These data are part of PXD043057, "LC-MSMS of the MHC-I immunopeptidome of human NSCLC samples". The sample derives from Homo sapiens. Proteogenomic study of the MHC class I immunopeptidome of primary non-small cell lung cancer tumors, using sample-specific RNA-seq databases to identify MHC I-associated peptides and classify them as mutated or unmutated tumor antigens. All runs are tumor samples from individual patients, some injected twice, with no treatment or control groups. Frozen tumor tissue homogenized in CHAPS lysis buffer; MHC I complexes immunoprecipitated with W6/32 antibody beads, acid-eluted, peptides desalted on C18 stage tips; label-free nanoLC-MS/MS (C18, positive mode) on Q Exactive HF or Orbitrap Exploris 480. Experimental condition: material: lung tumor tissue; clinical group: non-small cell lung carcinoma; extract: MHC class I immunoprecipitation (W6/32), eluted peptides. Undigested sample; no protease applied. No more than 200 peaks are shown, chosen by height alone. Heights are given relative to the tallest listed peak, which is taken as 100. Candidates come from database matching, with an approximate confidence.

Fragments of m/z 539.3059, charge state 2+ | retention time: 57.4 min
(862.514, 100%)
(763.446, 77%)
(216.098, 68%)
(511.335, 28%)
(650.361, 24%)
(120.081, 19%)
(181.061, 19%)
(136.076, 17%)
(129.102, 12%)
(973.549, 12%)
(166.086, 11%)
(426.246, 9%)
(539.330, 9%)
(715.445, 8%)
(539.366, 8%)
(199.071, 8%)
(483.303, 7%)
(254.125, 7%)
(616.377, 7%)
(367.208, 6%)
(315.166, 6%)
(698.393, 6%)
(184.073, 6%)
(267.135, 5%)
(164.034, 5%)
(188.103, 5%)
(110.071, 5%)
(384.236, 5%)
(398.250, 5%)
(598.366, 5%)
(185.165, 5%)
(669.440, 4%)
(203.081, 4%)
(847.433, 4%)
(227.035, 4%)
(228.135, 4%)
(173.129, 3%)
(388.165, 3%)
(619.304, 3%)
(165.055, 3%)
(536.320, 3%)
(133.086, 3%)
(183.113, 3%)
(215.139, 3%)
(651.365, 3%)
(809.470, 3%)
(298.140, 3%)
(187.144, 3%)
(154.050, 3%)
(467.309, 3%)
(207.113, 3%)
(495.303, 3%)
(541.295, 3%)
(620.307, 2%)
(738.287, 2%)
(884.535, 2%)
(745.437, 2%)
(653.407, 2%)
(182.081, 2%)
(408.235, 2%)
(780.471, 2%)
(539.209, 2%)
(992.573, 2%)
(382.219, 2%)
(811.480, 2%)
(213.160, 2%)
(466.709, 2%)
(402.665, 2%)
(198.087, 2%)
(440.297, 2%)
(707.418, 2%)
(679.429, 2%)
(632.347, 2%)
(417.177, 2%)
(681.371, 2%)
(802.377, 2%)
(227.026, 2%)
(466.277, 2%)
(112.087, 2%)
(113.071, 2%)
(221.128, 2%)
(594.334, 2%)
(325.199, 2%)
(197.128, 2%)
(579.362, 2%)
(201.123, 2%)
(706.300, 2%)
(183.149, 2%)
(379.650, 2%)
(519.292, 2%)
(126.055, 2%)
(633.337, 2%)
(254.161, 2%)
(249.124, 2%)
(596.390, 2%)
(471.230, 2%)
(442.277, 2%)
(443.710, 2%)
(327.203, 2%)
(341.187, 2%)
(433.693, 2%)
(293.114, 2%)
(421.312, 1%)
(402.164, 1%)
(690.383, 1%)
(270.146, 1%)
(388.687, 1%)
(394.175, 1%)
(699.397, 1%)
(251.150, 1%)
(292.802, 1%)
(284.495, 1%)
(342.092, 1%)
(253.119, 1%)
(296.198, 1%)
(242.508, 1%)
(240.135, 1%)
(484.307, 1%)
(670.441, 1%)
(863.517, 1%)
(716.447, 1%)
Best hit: SQVLNRLTF (prob. 99%)
Modifications: none; Formula: C48H80N14O14; Calculated monoisotopic mass: 1076.5978 Da; Mass error: -0.6 ppm; Protein: DNA-directed RNA polymerase II subunit RPB2 (POLR2B, P30876); Protein positions: 467-475; Precursor neutral mass: 1076.597 Da
Identified fragments: 862.51 y7 | 763.45 y6 | 216.10 b2 | 650.36 y5 | 120.08 immonium F | 973.55 y8-NH3 | 166.09 y1 | 199.07 b2-NH3 | 483.30 internal VLNR | 315.17 b3 | 698.39 b6 | 267.14 y2 | 188.10 a2 | 384.24 internal LNR | 185.17 internal VL-CO | 228.14 internal QV | 536.32 y4 | 215.14 internal LT | 651.37 y5 iso1 | 298.14 b3-NH3 | 187.14 internal LT-CO | 745.44 y6-H2O | 811.48 b7 | 213.16 internal VL | 198.09 b2-H2O | 632.35 y5-H2O | 681.37 b6-NH3 | 112.09 immonium R-NH3 | 197.13 internal LT-H2O | 519.29 y4-NH3 | 633.34 y5-NH3 | 249.12 y2-H2O | 327.20 internal VLN | 341.19 b6-NH3 2+ | 699.40 b6 iso1 | 484.31 internal VLNR iso1 | 863.52 y7 iso1